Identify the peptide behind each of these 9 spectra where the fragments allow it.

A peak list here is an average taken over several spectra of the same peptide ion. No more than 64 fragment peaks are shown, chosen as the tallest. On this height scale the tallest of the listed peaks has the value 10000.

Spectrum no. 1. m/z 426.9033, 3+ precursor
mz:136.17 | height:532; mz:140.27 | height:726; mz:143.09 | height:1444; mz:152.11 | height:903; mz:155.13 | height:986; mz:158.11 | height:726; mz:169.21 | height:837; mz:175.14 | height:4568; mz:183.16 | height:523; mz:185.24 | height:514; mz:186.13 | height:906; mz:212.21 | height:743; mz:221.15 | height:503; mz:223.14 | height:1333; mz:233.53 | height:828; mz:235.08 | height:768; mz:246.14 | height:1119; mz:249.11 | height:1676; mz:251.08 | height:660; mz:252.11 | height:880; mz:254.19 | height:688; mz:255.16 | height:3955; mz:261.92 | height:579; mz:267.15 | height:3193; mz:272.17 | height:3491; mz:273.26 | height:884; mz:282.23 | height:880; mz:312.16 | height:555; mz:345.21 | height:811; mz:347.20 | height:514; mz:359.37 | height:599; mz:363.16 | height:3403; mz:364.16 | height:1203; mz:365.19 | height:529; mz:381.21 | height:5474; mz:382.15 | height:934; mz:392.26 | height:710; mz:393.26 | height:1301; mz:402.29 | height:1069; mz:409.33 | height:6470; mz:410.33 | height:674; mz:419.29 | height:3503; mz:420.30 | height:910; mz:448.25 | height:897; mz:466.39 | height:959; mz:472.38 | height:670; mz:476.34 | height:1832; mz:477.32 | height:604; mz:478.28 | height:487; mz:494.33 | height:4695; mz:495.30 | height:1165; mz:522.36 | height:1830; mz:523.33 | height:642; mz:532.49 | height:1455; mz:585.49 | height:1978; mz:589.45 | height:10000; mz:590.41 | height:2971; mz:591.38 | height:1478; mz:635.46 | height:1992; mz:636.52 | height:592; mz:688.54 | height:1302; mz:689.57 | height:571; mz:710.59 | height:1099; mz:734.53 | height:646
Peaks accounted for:
* 175.14 = y1+
* 272.17 = y2+
* 419.29 = y3+
* 532.49 = y4+
* 589.45 = y5+
* 688.54 = y6+
* 393.26 = y7++
* 267.15 = b2+
* 381.21 = b3+
* 494.33 = b4+
* 254.19 = y2-H2O+
* 402.29 = y3-NH3+
* 476.34 = b4-H2O+
* 382.15 = b3+ 13C
* 420.30 = y3+ 13C
* 495.30 = b4+ 13C
* 590.41 = y5+ 13C
* 689.57 = y6+ 13C
Assignment: EHNLPVGLFPR
ID confidence: 99%
Residues whose order the peaks leave open: E1-H2

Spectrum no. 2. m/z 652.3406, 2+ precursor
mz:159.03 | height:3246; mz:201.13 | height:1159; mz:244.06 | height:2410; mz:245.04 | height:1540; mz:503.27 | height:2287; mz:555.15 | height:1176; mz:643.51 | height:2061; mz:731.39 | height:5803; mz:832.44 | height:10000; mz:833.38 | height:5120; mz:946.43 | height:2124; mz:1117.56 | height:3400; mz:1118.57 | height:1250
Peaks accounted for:
* 503.27 = y4+
* 731.39 = y6+
* 832.44 = y7+
* 1117.56 = y10+
* 244.06 = b3+
* 555.15 = b6-H2O+
* 159.03 = a2+
* 643.51 = p-H2O++
* 833.38 = y7+ 13C
* 1118.57 = y10+ 13C
Assignment: ADGDLTIDEVKK
ID confidence: 90%
Residues whose order the peaks leave open: A1-D2, D4-L5, I7-D8, E9-K12

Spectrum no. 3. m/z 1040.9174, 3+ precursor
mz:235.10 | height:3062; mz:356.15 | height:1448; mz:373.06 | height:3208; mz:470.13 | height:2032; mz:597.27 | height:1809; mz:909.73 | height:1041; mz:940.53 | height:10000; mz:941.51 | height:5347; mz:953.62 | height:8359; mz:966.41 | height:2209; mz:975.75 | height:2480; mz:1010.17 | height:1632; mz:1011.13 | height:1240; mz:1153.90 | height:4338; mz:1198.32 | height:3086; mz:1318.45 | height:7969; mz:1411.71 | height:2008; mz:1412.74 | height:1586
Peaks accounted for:
* 940.53 = y8+
* 1411.71 = y12+
* 953.62 = y16++
* 1010.17 = y17++
* 1153.90 = y20++
* 1318.45 = y23++
* 373.06 = b4+
* 941.51 = y8+ 13C
* 1412.74 = y12+ 13C
Assignment: AISTILESISSLPHLFTQIEPTLLPIMR
ID confidence: 90%
Residues whose order the peaks leave open: A1-T4, L6-S8, I9-S11, P13-F16, T17-E20, P21-R28

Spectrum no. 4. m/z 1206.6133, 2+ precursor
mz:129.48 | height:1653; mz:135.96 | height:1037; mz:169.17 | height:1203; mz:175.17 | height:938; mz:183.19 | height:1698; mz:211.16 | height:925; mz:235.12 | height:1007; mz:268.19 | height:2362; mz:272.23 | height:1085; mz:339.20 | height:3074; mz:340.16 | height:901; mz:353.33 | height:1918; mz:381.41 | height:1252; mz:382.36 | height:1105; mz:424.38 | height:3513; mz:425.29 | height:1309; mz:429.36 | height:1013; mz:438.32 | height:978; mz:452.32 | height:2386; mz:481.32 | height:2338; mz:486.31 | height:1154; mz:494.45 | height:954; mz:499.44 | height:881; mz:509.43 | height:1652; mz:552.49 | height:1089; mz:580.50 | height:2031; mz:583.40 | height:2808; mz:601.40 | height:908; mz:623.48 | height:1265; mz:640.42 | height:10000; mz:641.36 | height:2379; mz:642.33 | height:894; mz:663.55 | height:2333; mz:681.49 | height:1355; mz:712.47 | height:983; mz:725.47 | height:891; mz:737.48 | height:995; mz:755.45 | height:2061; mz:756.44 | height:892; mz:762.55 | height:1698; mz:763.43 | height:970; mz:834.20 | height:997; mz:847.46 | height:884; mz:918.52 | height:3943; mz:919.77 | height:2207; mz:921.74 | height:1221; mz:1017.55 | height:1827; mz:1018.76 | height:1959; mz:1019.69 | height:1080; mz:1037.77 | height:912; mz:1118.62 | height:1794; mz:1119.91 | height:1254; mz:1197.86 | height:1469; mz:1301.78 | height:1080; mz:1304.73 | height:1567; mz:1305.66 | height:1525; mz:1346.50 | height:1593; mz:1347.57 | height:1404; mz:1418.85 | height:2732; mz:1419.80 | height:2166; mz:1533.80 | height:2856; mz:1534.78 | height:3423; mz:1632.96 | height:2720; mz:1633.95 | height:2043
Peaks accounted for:
* 429.36 = y4+
* 486.31 = y5+
* 583.40 = y6+
* 640.42 = y7+
* 755.45 = y8+
* 918.52 = y9+
* 1017.55 = y10+
* 1118.62 = y11+
* 1304.73 = y12+
* 1418.85 = y13+
* 1533.80 = y14+
* 1632.96 = y15+
* 1037.77 = y20++
* 169.17 = b2+
* 339.20 = b4+
* 452.32 = b5+
* 509.43 = b6+
* 580.50 = b7+
* 681.49 = b8+
* 623.48 = y7-NH3+
* 737.48 = y8-H2O+
* 663.55 = b8-H2O+
* 762.55 = b9-H2O+
* 424.38 = a5+
* 481.32 = a6+
* 552.49 = a7+
* 1197.86 = p-H2O++
* 641.36 = y7+ 13C
* 756.44 = y8+ 13C
* 763.43 = b9-H2O+ 13C
* 1305.66 = y12+ 13C
* 1419.80 = y13+ 13C
* 1633.95 = y15+ 13C
Assignment: APIGIGATVVN[Deamidated]NWTVYDGPGPNAK
ID confidence: 50%
Lower-ranked matches: APIGIGATVVNN[Deamidated]WTVYDGPGPNAK, 45%

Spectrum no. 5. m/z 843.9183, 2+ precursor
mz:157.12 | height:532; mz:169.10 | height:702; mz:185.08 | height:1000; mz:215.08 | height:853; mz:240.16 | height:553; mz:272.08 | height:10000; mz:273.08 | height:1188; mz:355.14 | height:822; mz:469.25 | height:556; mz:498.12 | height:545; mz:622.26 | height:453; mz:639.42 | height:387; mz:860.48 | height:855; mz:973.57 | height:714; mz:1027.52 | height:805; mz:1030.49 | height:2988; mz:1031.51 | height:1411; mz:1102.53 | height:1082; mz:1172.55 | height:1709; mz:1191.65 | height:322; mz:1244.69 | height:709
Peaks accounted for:
* 272.08 = y2+
* 860.48 = y8+
* 973.57 = y9+
* 1030.49 = y10+
* 1172.55 = y12+
* 622.26 = y13++
* 157.12 = y1-H2O+
* 240.16 = b3-H2O+
* 355.14 = b4-H2O+
* 498.12 = b6-NH3+
* 639.42 = b8-H2O+
* 1031.51 = y10+ 13C
Assignment: ASVDAAAAGLDALSSDPR
ID confidence: 90%
Residues whose order the peaks leave open: A1-A5, D11-D16, P17-R18

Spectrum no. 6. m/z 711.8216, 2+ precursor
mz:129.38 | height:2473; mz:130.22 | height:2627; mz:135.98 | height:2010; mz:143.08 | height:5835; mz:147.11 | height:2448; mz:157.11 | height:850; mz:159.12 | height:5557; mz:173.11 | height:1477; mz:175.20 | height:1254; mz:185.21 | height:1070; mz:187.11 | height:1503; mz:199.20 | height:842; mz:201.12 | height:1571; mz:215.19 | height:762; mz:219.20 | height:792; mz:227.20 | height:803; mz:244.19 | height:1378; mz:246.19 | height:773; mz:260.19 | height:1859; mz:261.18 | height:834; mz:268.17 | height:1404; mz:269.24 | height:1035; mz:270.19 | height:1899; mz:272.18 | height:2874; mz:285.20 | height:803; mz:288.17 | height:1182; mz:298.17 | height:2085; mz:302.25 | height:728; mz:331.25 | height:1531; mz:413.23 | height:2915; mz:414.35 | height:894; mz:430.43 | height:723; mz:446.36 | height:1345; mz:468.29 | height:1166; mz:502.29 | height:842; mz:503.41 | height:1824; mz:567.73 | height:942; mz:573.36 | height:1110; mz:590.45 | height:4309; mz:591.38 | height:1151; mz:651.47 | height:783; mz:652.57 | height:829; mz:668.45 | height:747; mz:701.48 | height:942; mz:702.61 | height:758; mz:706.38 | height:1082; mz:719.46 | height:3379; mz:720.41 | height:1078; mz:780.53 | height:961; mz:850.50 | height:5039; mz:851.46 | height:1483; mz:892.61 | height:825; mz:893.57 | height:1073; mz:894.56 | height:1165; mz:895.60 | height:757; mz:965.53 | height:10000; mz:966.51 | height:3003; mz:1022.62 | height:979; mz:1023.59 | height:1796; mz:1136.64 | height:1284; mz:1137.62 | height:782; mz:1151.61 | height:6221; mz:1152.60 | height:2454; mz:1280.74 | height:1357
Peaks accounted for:
* 147.11 = y1+
* 260.19 = y2+
* 446.36 = y3+
* 503.41 = y4+
* 590.45 = y5+
* 719.46 = y6+
* 850.50 = y7+
* 965.53 = y8+
* 1151.61 = y9+
* 1280.74 = y10+
* 143.08 = b2+
* 272.18 = b3+
* 573.36 = b5+
* 130.22 = y1-NH3+
* 701.48 = y6-H2O+
* 244.19 = a3+
* 430.43 = a4+
* 159.12 = immonium W
* 591.38 = y5+ 13C
* 720.41 = y6+ 13C
* 851.46 = y7+ 13C
* 966.51 = y8+ 13C
* 1152.60 = y9+ 13C
Assignment: AAEWDMESGWLK
ID confidence: 99%
Residues whose order the peaks leave open: none

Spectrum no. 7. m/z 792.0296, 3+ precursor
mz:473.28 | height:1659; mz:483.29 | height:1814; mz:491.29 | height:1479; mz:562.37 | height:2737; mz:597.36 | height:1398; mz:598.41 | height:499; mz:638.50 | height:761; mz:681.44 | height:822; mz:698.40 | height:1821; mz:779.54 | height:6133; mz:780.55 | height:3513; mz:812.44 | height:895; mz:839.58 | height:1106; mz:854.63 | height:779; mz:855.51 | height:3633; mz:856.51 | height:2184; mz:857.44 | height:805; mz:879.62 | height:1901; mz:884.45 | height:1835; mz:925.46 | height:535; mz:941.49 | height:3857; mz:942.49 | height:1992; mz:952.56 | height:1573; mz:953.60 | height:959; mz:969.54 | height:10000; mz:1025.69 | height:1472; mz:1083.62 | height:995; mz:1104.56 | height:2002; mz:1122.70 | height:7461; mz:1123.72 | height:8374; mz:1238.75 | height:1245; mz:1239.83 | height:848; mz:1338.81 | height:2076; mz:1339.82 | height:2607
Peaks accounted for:
* 855.51 = y7+
* 969.54 = y8+
* 483.29 = b4+
* 597.36 = b5+
* 698.40 = b6+
* 884.45 = b7+
* 941.49 = b8+
* 1104.56 = b9+
* 473.28 = y4-NH3+
* 952.56 = y8-NH3+
* 681.44 = b6-NH3+
* 598.41 = b5+ 13C
* 942.49 = b8+ 13C
* 953.60 = y8-NH3+ 13C
Assignment: DHMVNTWGYSTINFFAPMSR
ID confidence: 90%
Residues whose order the peaks leave open: D1-V4, S10-I12, F14-R20

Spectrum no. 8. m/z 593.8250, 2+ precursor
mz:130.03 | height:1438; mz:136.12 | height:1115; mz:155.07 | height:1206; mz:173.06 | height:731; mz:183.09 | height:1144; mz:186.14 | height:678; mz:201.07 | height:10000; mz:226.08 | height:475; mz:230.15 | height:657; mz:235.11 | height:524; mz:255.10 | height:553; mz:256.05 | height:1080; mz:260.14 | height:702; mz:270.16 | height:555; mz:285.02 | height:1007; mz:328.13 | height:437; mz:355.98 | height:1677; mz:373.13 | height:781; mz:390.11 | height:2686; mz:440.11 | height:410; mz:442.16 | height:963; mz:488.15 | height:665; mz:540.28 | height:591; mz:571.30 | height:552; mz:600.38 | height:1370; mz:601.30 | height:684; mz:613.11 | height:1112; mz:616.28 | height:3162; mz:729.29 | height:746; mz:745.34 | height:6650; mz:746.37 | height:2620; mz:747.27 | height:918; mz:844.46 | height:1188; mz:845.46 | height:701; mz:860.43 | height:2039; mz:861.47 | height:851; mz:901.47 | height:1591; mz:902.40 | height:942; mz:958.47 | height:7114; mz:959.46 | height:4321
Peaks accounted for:
* 390.11 = y3+
* 616.28 = y5+
* 745.34 = y6+
* 844.46 = y7+
* 901.47 = y8+
* 958.47 = y9+
* 442.16 = b5+
* 571.30 = b6+
* 285.02 = y2-H2O+
* 201.07 = a2+
* 746.37 = y6+ 13C
* 845.46 = y7+ 13C
* 902.40 = y8+ 13C
* 959.46 = y9+ 13C
Assignment: DLGGVELLSQR
ID confidence: 99%
Residues whose order the peaks leave open: D1-L2, S9-R11

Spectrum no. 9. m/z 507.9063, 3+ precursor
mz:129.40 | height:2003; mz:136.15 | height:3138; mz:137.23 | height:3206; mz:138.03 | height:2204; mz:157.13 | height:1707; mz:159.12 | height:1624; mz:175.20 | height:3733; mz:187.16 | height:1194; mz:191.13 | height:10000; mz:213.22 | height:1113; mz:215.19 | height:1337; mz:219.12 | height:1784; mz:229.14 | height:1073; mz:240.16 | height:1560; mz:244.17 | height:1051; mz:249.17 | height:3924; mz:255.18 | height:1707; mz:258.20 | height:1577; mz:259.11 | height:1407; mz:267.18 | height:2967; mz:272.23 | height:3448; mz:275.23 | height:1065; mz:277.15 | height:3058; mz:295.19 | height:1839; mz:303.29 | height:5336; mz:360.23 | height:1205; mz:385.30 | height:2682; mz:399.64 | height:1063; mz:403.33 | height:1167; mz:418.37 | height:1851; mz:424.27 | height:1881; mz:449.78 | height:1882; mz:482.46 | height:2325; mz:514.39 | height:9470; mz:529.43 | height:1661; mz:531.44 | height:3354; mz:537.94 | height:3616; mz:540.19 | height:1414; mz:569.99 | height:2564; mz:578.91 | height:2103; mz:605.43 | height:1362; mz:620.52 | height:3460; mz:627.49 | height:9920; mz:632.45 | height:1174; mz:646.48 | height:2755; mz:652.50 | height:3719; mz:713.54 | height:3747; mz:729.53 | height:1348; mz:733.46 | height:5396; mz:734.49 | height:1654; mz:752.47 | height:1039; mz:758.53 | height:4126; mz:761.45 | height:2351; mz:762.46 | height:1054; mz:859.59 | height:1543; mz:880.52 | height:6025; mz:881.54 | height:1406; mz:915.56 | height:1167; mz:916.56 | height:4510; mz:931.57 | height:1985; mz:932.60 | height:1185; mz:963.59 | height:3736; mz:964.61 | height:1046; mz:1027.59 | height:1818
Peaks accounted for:
* 303.29 = y2+
* 418.37 = y3+
* 531.44 = y4+
* 646.48 = y5+
* 733.46 = y6+
* 880.52 = y7+
* 1027.59 = y8+
* 514.39 = y8++
* 578.91 = y9++
* 652.50 = y10++
* 219.12 = b2+
* 569.99 = y9-H2O++
* 191.13 = a2+
* 734.49 = y6+ 13C
* 881.54 = y7+ 13C
Assignment: AFFEM[Oxidation]FSDIDRK
ID confidence: 99%
Residues whose order the peaks leave open: A1-F2, R11-K12

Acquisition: Species: Zea mays. Precursor fragmentation: HCD. Expect fragment mass errors of up to 0.5 m/z.